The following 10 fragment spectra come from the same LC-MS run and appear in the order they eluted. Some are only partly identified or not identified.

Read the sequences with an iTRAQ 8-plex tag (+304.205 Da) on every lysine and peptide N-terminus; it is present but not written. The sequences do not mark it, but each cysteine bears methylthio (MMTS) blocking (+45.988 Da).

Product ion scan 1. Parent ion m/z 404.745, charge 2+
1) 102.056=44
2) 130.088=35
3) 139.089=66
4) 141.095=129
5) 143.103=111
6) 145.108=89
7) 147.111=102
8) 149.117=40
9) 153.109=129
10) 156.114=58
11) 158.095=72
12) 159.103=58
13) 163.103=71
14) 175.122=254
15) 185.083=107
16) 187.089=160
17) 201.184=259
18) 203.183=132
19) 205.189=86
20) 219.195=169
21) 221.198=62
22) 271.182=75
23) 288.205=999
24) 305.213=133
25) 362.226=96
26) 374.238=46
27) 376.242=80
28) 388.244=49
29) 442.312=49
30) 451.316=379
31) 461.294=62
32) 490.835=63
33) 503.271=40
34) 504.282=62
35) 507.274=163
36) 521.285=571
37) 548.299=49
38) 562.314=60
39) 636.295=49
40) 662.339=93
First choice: unknown

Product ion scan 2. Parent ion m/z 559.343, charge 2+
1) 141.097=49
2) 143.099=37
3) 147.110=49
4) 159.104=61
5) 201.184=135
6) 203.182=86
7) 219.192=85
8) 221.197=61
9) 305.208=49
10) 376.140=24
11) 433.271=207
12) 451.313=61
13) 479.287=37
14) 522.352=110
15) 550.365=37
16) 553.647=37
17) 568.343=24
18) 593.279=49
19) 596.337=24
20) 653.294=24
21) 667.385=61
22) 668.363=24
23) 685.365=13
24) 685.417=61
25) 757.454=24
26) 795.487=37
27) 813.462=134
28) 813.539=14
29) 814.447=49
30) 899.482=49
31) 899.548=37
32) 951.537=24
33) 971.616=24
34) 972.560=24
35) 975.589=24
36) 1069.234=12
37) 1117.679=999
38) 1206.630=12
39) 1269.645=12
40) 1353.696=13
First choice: not identified

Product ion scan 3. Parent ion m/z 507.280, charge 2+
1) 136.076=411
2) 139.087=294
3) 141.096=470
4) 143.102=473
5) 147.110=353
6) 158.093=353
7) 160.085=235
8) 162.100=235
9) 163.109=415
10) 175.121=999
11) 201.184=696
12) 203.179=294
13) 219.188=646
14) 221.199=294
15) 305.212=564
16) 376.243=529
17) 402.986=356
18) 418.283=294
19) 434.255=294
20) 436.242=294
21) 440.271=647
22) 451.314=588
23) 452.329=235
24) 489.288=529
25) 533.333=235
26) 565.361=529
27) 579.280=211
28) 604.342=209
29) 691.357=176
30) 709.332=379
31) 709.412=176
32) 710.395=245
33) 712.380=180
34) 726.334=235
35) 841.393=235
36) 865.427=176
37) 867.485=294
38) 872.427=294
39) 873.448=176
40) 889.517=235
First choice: no peptide assigned

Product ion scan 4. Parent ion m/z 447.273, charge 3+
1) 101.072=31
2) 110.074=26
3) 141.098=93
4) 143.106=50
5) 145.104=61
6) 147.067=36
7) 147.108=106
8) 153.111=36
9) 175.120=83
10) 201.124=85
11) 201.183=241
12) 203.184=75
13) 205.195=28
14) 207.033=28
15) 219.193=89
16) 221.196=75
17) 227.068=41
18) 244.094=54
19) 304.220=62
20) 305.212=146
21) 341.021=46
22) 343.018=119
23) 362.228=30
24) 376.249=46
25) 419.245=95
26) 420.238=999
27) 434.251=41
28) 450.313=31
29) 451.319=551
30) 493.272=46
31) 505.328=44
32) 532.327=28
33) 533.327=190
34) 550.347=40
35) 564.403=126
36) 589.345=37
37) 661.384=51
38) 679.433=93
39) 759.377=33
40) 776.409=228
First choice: unidentified

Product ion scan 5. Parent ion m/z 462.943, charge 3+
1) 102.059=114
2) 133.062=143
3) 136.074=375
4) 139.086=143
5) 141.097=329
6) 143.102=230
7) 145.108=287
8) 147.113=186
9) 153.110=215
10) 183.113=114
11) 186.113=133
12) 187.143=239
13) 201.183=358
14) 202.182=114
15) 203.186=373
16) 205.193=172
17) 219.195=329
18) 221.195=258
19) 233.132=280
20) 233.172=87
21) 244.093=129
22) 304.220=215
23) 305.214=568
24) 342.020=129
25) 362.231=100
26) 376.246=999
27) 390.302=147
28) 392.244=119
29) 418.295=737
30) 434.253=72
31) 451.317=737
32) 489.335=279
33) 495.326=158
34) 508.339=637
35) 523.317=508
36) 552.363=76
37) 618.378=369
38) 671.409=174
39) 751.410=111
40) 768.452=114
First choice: LAEPYGK as its M+1 isotope
Estimated probability: 90%
Calculated mass: 1384.8176 Da
Residues the ladder does not order: none
Fragment matches:
y1: 451.317
y2: 508.339
y3: 671.409
y4: 768.452
b1: 418.295
b2: 489.335
b3: 618.378
a1: 390.302
Imm-Y: 136.074
cleaved tag: 305.214

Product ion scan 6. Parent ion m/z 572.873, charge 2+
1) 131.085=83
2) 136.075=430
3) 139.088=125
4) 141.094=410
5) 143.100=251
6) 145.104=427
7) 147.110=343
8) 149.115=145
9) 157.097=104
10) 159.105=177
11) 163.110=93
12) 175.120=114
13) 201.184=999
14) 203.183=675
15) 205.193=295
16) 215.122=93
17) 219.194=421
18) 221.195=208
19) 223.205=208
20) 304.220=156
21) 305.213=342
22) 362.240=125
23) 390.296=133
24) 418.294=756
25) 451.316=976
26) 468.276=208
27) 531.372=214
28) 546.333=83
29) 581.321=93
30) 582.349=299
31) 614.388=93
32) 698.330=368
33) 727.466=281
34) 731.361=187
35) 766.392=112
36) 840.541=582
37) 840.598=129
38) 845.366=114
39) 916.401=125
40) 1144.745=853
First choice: none found

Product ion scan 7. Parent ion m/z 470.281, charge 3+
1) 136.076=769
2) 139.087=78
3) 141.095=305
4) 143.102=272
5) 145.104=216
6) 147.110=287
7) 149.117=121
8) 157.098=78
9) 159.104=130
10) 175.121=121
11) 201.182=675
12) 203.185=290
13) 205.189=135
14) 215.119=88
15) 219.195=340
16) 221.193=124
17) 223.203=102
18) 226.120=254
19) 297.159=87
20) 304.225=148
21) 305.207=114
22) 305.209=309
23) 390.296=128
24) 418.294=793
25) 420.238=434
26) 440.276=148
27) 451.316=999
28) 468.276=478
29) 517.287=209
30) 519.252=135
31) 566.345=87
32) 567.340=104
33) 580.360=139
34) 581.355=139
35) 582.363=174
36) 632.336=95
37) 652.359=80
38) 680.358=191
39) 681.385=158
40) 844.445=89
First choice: none found

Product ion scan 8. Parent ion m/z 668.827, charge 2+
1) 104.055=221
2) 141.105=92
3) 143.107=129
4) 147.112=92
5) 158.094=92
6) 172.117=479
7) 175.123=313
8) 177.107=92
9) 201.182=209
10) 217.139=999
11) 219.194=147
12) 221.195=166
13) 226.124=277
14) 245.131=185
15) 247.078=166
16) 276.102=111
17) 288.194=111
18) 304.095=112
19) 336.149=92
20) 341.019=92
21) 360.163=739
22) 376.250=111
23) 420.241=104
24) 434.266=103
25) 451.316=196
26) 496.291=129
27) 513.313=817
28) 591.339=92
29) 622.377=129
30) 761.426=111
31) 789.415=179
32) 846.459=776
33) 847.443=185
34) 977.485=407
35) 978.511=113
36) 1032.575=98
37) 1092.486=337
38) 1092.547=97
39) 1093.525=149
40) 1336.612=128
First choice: unassigned

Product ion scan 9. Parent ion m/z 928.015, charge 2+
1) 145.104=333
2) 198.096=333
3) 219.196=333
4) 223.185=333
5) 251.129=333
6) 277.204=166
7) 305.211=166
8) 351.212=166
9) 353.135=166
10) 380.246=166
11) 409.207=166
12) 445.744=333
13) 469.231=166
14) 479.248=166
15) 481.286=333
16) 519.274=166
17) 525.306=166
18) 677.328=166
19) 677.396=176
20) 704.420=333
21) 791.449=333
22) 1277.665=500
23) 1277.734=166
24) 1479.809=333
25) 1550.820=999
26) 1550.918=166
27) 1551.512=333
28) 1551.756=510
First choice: unknown

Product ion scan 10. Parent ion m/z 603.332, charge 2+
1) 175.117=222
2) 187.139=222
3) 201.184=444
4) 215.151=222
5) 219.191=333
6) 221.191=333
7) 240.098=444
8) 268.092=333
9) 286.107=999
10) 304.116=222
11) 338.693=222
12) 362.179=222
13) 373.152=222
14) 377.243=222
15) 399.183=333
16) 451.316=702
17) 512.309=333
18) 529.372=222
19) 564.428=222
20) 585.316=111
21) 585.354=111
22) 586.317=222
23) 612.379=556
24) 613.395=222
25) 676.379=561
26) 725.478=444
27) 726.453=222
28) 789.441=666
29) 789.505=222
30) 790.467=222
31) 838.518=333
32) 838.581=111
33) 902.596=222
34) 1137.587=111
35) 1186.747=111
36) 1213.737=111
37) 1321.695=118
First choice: no reliable match

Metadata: Derived from Homo sapiens. Sample conditions: strain: Calu-3; material: cells. Peptides were produced with trypsin as the protease. Acquired on TripleTOF 5600.